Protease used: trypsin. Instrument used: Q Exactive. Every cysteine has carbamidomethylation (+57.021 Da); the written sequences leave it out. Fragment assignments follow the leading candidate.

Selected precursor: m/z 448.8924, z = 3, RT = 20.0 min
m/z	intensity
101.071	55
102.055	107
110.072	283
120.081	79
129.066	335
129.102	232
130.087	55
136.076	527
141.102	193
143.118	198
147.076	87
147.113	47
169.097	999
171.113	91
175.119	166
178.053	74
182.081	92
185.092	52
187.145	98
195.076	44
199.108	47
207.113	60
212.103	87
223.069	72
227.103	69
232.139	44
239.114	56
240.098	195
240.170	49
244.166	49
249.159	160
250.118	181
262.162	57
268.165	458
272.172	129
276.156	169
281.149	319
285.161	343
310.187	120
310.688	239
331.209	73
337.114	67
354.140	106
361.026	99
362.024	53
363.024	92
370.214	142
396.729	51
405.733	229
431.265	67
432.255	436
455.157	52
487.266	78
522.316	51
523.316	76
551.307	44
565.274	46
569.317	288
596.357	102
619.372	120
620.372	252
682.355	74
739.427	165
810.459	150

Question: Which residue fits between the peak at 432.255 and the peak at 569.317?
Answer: A difference of 137.062 is observed; it matches histidine (H), residue mass 137.059.

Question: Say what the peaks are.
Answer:
175.119	y1
232.139	y2
331.209	y3
432.255	y4
569.317	y5
285.161	y5++
739.427	y7
370.214	y7++
810.459	y8
405.733	y8++
487.266	y9++
551.307	y5-H2O
276.156	y5-H2O++
396.729	y8-H2O++
240.098	b2-H2O
354.140	b3-H2O
102.055	a1
101.071	Q immonium
110.072	H immonium
136.076	Y immonium

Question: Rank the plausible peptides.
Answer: EQNYAGIHTVGR (firm)

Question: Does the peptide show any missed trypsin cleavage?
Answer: The peptide contains none.

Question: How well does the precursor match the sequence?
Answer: Expected m/z 448.8933; deviation -2.1 ppm.

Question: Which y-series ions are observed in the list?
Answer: y1, y2, y3, y4, y5, y7, y8 and y9.

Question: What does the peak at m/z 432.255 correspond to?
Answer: m/z 432.255: y4, the last 4 residues (TVGR), charge 1+.